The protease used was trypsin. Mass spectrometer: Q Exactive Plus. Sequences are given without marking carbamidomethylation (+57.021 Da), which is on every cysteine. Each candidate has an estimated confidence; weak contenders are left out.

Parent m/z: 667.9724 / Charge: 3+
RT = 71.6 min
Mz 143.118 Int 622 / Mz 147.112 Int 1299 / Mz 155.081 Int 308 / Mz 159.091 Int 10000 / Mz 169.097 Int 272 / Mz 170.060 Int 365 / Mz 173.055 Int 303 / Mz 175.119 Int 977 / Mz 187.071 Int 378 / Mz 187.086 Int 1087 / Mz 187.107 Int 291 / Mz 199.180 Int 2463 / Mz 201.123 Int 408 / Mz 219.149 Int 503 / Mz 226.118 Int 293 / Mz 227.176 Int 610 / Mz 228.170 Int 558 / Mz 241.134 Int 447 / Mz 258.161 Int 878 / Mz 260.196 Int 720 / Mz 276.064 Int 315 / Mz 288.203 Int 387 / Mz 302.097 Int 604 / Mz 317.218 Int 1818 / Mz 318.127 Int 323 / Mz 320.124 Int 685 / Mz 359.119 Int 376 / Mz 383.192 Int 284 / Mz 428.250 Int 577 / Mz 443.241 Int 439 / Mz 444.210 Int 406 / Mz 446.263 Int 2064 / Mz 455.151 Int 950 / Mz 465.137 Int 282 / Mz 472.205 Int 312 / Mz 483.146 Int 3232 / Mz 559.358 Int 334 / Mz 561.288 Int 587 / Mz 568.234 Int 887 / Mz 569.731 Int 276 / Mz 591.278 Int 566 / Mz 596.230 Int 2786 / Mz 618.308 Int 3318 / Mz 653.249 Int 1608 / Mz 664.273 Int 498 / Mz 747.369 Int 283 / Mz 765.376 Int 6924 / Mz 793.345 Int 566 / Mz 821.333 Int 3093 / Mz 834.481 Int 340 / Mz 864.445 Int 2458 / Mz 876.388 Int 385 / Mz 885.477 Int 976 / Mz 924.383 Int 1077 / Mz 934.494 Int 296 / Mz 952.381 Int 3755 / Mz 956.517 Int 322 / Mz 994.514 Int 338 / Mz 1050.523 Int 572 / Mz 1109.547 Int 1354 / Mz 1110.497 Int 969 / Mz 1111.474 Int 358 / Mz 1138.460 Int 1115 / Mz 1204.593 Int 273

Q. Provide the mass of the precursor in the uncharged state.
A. The m/z less the proton mass (1.00728), all multiplied by 3, is 2000.895 Da.

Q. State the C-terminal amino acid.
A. Lysine (K)

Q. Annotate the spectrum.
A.
y1 147.112
y2 260.196
y3 317.218
y4 446.263
y5 561.288
y6 618.308
y7 765.376
y7++ 383.192
y8 864.445
y9 1050.523
b4 483.146
b5 596.230
b6 653.249
b8 821.333
b9 952.381
b10 1138.460
b10++ 569.731
y4-H2O 428.250
y7-H2O 747.369
b4-H2O 465.137
b6-H2O++ 318.127
a4 455.151
a5 568.234
a8 793.345
a9 924.383
int GP 155.081
int PA 169.097
int GD 173.055
int EG 187.071
int GPA 226.118
int GDE 302.097
int FGD 320.124
int GDEG 359.119
immonium W 159.091

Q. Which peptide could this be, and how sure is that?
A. {"DDDHIGPAMWVFGDEGLK": "99%"}

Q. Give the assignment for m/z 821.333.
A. That peak, m/z 821.333, is b8: the first 8 residues (DDDHIGPA), charge 1+.

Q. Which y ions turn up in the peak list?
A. y1, y2, y3, y4, y5, y6, y7, y8 and y9.